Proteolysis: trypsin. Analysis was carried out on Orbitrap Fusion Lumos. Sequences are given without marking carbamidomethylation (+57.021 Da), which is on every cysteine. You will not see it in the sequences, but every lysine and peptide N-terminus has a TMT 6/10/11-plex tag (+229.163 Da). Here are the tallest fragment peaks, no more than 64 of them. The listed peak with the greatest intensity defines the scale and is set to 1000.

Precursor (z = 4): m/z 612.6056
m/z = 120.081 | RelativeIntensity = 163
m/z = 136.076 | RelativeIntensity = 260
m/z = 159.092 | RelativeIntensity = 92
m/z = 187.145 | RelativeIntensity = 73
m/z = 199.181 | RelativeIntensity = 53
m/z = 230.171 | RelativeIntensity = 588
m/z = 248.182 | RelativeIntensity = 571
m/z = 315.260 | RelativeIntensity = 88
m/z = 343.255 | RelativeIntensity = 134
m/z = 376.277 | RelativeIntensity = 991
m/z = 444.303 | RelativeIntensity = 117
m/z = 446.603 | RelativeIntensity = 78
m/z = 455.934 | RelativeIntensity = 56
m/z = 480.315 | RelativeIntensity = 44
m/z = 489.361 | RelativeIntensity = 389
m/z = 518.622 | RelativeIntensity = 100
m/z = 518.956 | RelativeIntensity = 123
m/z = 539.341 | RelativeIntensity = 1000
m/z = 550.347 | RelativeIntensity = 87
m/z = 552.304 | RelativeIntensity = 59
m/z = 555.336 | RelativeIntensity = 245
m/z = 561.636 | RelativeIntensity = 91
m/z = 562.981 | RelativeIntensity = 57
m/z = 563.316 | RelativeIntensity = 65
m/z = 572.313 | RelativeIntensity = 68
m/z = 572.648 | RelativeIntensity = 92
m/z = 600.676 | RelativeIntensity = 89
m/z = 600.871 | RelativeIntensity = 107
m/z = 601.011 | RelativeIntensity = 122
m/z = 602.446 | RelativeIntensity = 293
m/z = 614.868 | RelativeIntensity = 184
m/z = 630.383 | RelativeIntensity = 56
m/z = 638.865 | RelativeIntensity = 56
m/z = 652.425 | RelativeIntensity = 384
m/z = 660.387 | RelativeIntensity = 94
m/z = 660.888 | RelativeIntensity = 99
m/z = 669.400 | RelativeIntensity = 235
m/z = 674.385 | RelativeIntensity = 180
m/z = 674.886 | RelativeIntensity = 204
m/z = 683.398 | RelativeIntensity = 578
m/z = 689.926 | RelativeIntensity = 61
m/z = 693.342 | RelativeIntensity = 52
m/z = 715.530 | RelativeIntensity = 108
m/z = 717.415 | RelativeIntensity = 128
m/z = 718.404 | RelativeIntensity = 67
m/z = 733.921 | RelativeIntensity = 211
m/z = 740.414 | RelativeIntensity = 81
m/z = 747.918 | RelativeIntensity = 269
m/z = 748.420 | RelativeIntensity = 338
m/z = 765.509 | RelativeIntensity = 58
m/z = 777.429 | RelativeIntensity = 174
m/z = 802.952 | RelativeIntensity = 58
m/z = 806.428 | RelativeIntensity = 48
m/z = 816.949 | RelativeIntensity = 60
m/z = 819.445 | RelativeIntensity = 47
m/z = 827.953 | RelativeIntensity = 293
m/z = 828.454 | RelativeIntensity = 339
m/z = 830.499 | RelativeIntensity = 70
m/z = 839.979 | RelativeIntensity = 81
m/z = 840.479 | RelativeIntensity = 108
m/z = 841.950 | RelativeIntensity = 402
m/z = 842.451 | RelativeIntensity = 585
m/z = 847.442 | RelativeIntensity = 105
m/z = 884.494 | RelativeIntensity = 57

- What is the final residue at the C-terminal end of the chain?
  Residue: lysine (K).

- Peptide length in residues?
  The peptide is 16 residues long.

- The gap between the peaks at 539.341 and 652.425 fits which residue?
  The match is leucine or isoleucine (L/I): gap 113.084, residue mass 113.084.

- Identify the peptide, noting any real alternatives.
  #1 ITWSIIREHMGEILYK (very strong)

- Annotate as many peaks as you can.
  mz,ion
376.277,y(1)
539.341,y(2)
652.425,y(3)
765.509,y(4)
343.255,b(1)
444.303,b(2)
630.383,b(3)
717.415,b(4)
830.499,b(5)
550.347,b(7)++
614.868,b(8)++
683.398,b(9)++
455.934,b(9)+++
777.429,b(11)++
518.622,b(11)+++
841.950,b(12)++
561.636,b(12)+++
674.886,b(9)-NH3++
315.260,a(1)
136.076,immonium Y
159.092,immonium W
230.171,cleaved tag
518.956,b(11)+++ isotope
842.451,b(12)++ isotope

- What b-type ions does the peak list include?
  b1, b2, b3, b4, b5, b7, b8, b9, b11 and b12.

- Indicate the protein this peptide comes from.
  V-type proton ATPase catalytic subunit A (Atp6v1a, P50516), residues 565 to 580.

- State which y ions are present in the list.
  y1, y2, y3 and y4.

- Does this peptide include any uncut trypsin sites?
  Yes: after R7 (1 in all).